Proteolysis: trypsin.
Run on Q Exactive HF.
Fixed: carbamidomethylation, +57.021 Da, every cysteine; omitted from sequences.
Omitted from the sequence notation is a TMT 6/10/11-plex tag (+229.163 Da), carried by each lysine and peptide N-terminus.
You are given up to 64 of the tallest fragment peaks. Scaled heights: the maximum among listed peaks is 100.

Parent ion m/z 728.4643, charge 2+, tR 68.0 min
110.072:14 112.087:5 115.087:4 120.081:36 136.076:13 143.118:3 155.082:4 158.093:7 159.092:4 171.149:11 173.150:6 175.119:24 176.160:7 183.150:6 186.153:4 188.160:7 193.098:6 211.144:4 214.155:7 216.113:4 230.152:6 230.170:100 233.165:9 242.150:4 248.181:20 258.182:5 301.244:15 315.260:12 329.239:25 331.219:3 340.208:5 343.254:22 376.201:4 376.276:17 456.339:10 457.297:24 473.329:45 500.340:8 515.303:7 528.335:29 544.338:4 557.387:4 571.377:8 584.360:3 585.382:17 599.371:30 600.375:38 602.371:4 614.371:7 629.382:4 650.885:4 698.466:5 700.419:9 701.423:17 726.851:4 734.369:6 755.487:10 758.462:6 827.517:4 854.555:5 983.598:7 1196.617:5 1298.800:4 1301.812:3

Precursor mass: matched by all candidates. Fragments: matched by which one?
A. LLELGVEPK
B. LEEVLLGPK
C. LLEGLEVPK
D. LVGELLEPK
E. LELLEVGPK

LLELGVEPK, candidate A.

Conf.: 99%
Explained peaks:
376.276 y1+
473.329 y2+
602.371 y3+
758.462 y5+
343.254 b1+
456.339 b2+
585.382 b3+
698.466 b4+
755.487 b5+
854.555 b6+
983.598 b7+
584.360 y3-H2O+
315.260 a1+
557.387 a3+
230.170 whole tag